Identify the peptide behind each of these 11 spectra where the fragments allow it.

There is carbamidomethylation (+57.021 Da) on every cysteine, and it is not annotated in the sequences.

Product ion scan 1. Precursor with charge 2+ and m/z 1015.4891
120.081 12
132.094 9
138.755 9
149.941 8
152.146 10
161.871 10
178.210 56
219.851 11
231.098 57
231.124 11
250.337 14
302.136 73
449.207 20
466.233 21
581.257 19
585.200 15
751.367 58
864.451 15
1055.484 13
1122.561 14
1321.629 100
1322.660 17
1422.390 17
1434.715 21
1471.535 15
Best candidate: TEAFFIAQEEIGIDSMTK (confidence 0.99)
Precursor mass error: -3.8 ppm | Explained intensity: 63% | Bonds covered: 9 of 17 | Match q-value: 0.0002 | Order not fixed by the main ion series: T1-E2, A7-E10, G12-I13, S15-K18
Explained peaks: y12 (1321.629) | b3 (302.136) | y7 (751.367) | b2 (231.098) | y13 (1434.715) | y4 (466.233) | b4 (449.207) | y5 (581.257) | y8 (864.451) | Imm-F (120.081)

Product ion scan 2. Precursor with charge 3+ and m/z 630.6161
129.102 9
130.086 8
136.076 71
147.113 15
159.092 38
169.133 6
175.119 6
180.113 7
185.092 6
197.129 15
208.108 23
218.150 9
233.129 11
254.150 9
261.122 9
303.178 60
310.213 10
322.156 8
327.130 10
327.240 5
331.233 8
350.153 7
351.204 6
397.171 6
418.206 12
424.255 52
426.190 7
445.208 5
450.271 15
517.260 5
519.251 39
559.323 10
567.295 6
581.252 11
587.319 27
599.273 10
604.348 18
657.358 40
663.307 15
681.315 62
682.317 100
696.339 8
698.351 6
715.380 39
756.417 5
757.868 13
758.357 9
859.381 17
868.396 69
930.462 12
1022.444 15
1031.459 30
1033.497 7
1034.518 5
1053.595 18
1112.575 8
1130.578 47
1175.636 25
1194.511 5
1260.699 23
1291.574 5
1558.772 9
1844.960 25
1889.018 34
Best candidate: EGIDPSPYYWYTDQR (confidence 0.99)
Precursor mass error: -0.2 ppm | Explained intensity: 44% | Bonds covered: 9 of 14 | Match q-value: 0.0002 | Order not fixed by the main ion series: E1-S6
Explained peaks: y5 (682.317) | Imm-Y (136.076) | y6 (868.396) | y2 (303.178) | y4 (519.251) | Imm-W (159.092) | y7 (1031.459) | b8 (859.381) | b9 (1022.444) | y3 (418.206) | b6-H2O (581.252) | internal-PY-CO (233.129) | b6 (599.273) | internal-PY (261.122) | internal-YW-CO (322.156) | internal-YW (350.153) | y6-NH3++ (426.190) | y1 (175.119) | internal-PS (185.092) | b4-H2O (397.171) | y8 (1194.511) | internal-PSPY (445.208) | y9 (1291.574)

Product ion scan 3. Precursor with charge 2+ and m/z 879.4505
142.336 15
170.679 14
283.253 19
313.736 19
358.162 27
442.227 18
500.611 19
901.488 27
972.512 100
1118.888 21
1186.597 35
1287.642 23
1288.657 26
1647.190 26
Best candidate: IEDLTDVAESPLRGDK (confidence 0.90)
Precursor mass error: +1.2 ppm | Explained intensity: 59% | Bonds covered: 5 of 15 | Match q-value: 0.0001 | Order not fixed by the main ion series: I1-D3, D6-V7, E9-K16
Explained peaks: y9 (972.512) | y11 (1186.597) | y8 (901.488) | b3 (358.162) | y12 (1287.642) | y8-H2O++ (442.227)

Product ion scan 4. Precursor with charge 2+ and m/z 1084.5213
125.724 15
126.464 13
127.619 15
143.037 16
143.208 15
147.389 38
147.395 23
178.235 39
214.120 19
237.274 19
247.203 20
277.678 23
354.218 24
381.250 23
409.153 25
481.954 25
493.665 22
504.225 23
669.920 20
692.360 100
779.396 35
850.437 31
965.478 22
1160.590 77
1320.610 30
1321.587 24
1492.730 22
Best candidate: VNSEGLFTCPVNASPVDYAK (confidence 0.90)
Precursor mass error: +1.1 ppm | Explained intensity: 42% | Bonds covered: 6 of 19 | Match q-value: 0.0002 | Order not fixed by the main ion series: V1-N2, S3-T8, P10-N12, P15-K20
Explained peaks: y6 (692.360) | y11 (1160.590) | y7 (779.396) | y8 (850.437) | y12 (1320.610) | internal-FTC (409.153) | b2 (214.120)

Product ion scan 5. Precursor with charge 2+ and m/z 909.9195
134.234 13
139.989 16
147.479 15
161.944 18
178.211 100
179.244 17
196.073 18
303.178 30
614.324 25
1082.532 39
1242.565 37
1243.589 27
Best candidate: DYQAVCPELEPVDQR (confidence 0.90)
Precursor mass error: -0.5 ppm | Explained intensity: 37% | Bonds covered: 4 of 14 | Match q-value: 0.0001 | Order not fixed by the main ion series: D1-V5, P7-E10, P11-D13, Q14-R15
Explained peaks: y9 (1082.532) | y10 (1242.565) | y2 (303.178) | y5 (614.324)

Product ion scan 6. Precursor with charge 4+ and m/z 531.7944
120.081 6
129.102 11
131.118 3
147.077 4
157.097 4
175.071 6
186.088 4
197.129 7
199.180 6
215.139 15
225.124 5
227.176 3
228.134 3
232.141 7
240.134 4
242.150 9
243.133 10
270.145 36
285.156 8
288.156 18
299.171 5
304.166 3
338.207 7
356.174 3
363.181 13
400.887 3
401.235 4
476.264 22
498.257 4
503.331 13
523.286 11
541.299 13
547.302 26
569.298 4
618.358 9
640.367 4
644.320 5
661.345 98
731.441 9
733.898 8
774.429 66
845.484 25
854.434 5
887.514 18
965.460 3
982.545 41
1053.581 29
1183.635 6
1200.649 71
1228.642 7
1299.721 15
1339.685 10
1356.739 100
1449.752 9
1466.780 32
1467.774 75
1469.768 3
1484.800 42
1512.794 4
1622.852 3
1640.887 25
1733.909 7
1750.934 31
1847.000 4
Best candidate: ELLQGVQGVFAHNLDSLRK (confidence 0.99)
Precursor mass error: -0.1 ppm | Explained intensity: 62% | Bonds covered: 13 of 18 | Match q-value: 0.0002 | Order not fixed by the main ion series: E1-L2, L3-Q4, S16-K19
Explained peaks: y12 (1356.739) | y13-NH3 (1467.774) | y10 (1200.649) | y13 (1484.800) | y8 (982.545) | y13-H2O (1466.780) | y16-H2O (1750.934) | y9 (1053.581) | y7 (845.484) | y15 (1640.887) | y11 (1299.721) | a2 (215.139) | b5 (541.299) | y4 (503.331) | y1-H2O (129.102) | b5-H2O (523.286) | b2 (243.133) | y5 (618.358) | internal-LQ (242.150) | y6 (731.441) | internal-QGV (285.156) | y13-H2O++ (733.898) | b3-H2O (338.207) | Imm-F (120.081) | internal-LL-CO (199.180) | b2-H2O (225.124) | internal-LQG (299.171) | internal-GV (157.097) | b6 (640.367) | internal-QG (186.088) | internal-FAH (356.174) | internal-GVF (304.166) | internal-LL (227.176) | y10+++ (400.887) | internal-VQ (228.134)

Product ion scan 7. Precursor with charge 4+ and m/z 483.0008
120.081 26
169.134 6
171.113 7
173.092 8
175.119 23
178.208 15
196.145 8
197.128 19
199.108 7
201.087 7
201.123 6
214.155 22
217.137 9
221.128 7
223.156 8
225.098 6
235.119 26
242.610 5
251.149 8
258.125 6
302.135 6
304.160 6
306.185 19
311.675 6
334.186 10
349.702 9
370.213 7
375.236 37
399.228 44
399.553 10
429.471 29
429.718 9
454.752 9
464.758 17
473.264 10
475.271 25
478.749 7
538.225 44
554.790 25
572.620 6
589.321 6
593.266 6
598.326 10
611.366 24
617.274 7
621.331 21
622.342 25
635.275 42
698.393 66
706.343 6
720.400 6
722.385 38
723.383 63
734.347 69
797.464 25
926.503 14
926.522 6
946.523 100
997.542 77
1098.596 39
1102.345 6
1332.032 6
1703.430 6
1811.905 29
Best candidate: VPHIDGDPTAEVSHVSLR (confidence 0.99)
Precursor mass error: -0.6 ppm | Explained intensity: 50% | Bonds covered: 11 of 17 | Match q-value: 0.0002 | Order not fixed by the main ion series: V1-P2, I4-D7, H14-V15, S16-L17
Explained peaks: y9 (997.542) | b7 (734.347) | y6 (698.393) | internal-PHIDGD (635.275) | y10 (1098.596) | y3 (375.236) | y17-H2O (1811.905) | internal-PH (235.119) | y7 (797.464) | y5 (611.366) | y1 (175.119) | b2 (197.128) | y5++ (306.185) | y8 (926.503) | b3 (334.186) | y11++ (598.326) | y8-H2O++ (454.752) | y6++ (349.702) | internal-TA (173.092) | internal-HI (251.149) | internal-HI-CO (223.156) | internal-AE (201.087) | internal-PT (199.108) | internal-PT-CO (171.113) | precursor-NH3++++ (478.749) | internal-TAE (302.135) | internal-SL (201.123) | a2 (169.134) | y11-H2O++ (589.321) | internal-SH (225.098)

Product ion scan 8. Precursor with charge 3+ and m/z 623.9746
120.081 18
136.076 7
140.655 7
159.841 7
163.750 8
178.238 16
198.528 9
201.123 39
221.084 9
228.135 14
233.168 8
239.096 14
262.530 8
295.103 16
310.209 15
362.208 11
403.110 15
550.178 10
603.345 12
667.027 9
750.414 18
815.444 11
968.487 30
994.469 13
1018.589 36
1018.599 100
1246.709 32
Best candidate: VQMLDDSISMFQIQSK (confidence 0.90)
Precursor mass error: +0.4 ppm | Explained intensity: 19% | Bonds covered: 4 of 15 | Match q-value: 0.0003 | Order not fixed by the main ion series: V1-Q2, M3-I8, S9-M10, Q12-K16
Explained peaks: y8 (968.487) | y6 (750.414) | Imm-F (120.081) | b2 (228.135) | y5 (603.345)

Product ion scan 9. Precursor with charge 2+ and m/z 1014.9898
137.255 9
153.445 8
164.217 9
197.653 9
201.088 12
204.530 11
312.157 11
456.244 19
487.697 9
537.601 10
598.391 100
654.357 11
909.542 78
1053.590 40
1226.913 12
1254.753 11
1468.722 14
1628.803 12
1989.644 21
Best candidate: AEESQQSSEGSPVDPVAIAK (confidence 0.60)
Explained peaks: y6 (598.391) | y9 (909.542) | y11 (1053.590) | b2 (201.088) | internal-PVD (312.157)

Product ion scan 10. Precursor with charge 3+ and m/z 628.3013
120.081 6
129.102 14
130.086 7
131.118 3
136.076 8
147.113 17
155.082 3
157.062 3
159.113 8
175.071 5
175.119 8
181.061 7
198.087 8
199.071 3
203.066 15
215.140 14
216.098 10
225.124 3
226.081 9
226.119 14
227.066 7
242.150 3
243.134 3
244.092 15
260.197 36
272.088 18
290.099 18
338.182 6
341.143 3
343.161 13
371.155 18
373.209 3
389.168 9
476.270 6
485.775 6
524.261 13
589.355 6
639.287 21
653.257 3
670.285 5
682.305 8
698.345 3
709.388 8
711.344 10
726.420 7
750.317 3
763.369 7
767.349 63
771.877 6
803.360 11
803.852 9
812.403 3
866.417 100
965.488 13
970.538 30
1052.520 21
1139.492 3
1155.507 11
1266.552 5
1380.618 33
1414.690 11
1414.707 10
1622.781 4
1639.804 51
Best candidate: QDPQSNNEPFHLTDIK (confidence 0.99)
Precursor mass error: -1.9 ppm | Explained intensity: 38% | Bonds covered: 10 of 15 | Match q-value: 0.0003 | Order not fixed by the main ion series: Q1-D2, S5-N6, N7-E8, P9-F10, T13-D14
Explained peaks: y14 (1639.804) | y2 (260.197) | y8 (970.538) | y1 (147.113) | b2 (244.092) | y1-H2O (129.102) | y12 (1414.690) | b14-H2O++ (803.360) | internal-PFHLTD (711.344) | a2 (216.098) | b2-H2O (226.081) | b14-NH3++ (803.852) | y6-NH3 (709.388) | b2-NH3 (227.066) | y1-NH3 (130.086) | y13-NH3++ (763.369) | y6 (726.420) | y5 (589.355) | y4 (476.270) | y8++ (485.775) | y13++ (771.877) | Imm-F (120.081) | b6 (670.285) | y14-NH3 (1622.781) | b6-NH3 (653.257) | b10-H2O (1139.492) | b3 (341.143)

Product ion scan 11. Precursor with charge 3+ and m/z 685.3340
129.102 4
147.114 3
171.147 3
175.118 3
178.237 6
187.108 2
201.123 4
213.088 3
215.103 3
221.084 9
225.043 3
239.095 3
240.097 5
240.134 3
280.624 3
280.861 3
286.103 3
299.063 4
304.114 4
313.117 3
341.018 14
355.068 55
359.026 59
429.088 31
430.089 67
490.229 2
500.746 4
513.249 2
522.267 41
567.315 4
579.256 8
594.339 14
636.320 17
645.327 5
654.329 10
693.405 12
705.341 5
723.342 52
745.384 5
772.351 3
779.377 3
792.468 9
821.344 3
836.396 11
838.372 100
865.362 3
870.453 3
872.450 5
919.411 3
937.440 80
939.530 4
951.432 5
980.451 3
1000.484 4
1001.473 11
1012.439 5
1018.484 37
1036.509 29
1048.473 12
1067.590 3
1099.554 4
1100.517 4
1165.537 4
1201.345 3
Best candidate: QKIDVMSSEVVDSNPYSR (confidence 0.90)
Precursor mass error: +0.8 ppm | Explained intensity: 51% | Bonds covered: 8 of 17 | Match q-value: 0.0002 | Order not fixed by the main ion series: Q1-S8, P15-S17
Explained peaks: y7 (838.372) | y8 (937.440) | y6 (723.342) | y4 (522.267) | b9 (1018.484) | y9 (1036.509) | y5 (636.320) | b9-NH3 (1001.473) | y6-H2O (705.341) | b10-H2O (1099.554) | b10-NH3 (1100.517) | b5-NH3 (567.315) | b9-H2O (1000.484) | internal-SSE (304.114) | y10 (1165.537) | b9-H2O++ (500.746) | y7-NH3 (821.344) | internal-DV (215.103) | y8-H2O (919.411) | y1 (175.118) | internal-SSE-H2O (286.103) | b2-NH3 (240.134) | internal-DV-CO (187.108)

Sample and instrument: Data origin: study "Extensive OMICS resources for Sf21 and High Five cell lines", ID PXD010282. The study covers Spodoptera frugiperda and Trichoplusia ni. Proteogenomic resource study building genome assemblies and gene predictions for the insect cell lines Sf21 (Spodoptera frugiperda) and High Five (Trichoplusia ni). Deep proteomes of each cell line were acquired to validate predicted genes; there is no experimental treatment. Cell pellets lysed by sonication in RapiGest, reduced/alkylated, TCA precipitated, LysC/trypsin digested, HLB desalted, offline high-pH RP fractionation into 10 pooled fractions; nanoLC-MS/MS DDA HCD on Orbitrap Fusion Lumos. For digestion, trypsin was used. These are deconvoluted peaks, so an ion of higher charge, the precursor included, can appear at its 1+ m/z.